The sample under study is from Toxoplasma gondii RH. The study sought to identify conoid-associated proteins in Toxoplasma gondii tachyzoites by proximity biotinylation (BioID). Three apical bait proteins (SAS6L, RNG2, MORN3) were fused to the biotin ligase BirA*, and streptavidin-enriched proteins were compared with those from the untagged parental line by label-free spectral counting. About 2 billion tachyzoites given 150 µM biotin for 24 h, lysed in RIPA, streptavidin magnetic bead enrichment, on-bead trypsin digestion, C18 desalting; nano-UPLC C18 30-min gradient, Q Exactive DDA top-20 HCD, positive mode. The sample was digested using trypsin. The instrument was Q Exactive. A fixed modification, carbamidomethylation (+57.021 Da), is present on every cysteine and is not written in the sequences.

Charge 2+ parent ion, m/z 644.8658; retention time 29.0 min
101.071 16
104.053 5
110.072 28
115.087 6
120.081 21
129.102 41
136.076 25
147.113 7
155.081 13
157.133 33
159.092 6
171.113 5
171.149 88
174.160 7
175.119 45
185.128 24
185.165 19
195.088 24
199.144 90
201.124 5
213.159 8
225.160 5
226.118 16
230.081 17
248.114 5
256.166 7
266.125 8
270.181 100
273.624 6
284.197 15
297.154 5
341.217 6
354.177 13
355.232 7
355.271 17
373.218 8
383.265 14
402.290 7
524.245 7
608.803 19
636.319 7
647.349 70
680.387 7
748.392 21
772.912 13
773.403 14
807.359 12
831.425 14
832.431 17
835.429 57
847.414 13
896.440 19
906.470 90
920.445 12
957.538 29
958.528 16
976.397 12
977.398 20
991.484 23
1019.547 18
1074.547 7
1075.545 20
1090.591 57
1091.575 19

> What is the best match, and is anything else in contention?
{"VVAIASTPQQFK": "99%"}

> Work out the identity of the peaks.
147.113: y1
647.349: y5
748.392: y6
835.429: y7
906.470: y8
1019.547: y9
1090.591: y10
199.144: b2
270.181: b3
383.265: b4
129.102: y1-H2O
171.149: a2
355.271: a4
157.133: internal-AI-CO
171.113: internal-VA
185.128: internal-AI
226.118: internal-PQ
256.166: internal-AIA
284.197: internal-VAI
354.177: internal-PQQ
355.232: internal-VAIA
101.071: Imm-Q
120.081: Imm-F

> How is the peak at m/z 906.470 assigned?
Peak at m/z 906.470, assigned y8: the last 8 residues (ASTPQQFK), charge 1+.

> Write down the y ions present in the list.
y1, y5, y6, y7, y8, y9 and y10.

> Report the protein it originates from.
40S ribosomal protein S18, putative (BN1205_065930, B9PMB3), residues 69 to 80.

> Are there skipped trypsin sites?
Missed cleavages: none.